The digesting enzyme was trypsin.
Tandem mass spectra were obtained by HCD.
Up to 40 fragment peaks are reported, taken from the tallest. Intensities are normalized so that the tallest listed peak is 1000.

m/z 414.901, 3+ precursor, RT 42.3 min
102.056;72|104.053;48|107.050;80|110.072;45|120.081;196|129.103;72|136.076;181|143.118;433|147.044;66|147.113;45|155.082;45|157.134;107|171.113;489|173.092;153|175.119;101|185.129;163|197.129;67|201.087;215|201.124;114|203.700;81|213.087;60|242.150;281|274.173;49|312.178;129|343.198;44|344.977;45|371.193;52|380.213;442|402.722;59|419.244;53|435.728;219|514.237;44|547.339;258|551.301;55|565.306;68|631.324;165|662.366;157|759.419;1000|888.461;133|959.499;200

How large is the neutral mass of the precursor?
1241.681 Da, from (m/z − 1.00728) × 3.

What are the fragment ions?
759.419 [y6], 171.113 [b2], 380.213 [y6++], 143.118 [a2], 242.150 [internal GLA], 547.339 [y4], 435.728 [y7-H2O++], 201.087 [internal AE], 959.499 [y8], 185.129 [internal LA], 662.366 [y5], 173.092 [internal AE-CO], 888.461 [y7], 157.134 [internal LA-CO], 102.056 [immonium E], 129.103 [y1-H2O], 565.306 [y10++], 213.087 [internal PD], 371.193 [internal GLAE], 274.173 [y4++], 104.053 [immonium M], 147.113 [y1]

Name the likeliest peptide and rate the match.
LGLAEPDMLRK, probability 0.99